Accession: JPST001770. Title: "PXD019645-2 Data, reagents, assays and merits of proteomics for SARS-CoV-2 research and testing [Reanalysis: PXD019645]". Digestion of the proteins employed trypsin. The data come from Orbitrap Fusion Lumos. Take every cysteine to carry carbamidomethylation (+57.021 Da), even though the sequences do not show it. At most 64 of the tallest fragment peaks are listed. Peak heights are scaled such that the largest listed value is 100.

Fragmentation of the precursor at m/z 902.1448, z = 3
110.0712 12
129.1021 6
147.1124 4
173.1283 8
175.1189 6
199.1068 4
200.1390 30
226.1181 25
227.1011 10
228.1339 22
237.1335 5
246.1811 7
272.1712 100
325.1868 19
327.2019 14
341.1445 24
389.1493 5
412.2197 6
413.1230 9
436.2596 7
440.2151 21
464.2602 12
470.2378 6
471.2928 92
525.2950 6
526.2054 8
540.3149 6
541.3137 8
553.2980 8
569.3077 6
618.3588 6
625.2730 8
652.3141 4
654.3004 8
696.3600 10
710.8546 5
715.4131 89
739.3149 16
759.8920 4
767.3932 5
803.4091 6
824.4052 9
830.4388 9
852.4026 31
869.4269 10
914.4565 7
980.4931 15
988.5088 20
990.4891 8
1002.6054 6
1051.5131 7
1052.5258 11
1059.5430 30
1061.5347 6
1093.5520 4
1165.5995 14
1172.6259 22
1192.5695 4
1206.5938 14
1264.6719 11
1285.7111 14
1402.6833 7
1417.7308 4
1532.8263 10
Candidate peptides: {"NIVHCDLKPENVLLASADPFPQVK": "99%"}
Chemical formula: C121H194N32O36S; Error: +2.6 ppm; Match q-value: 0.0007; Observed mass: 2703.413 Da; Stretches of unproven order: N1-I2, C5-D6, P9-E10, N11-V12, S16-A17, P21-Q22
Explained peaks:
H immonium 110.0712
y1-H2O 129.1021
y1 147.1124
internal PE-CO 199.1068
a2 200.1390
internal PQ 226.1181
internal PE 227.1011
b2 228.1339
internal VH 237.1335
y2 246.1811
internal PQV 325.1868
b3 327.2019
internal PEN 341.1445
internal CDL 389.1493
internal HCD 413.1230
internal PENV 440.2151
b4 464.2602
internal PFPQ 470.2378
y4 471.2928
internal HCDL 526.2054
internal PENVL 553.2980
internal PFPQV 569.3077
y5 618.3588
y6 715.4131
b6 739.3149
a7 824.4052
y7 830.4388
b7 852.4026
b8 980.4931
y9 988.5088
y10 1059.5430
y11 1172.6259
b10 1206.5938
y12 1285.7111
b12-NH3 1402.6833
Probable co-eluting peptide: VLNNVVIHLLGDEDPR (2+), giving y1 175.1189, y2 272.1712, b5 540.3149, y8 914.4565, b9 1002.6054, y9 1051.5131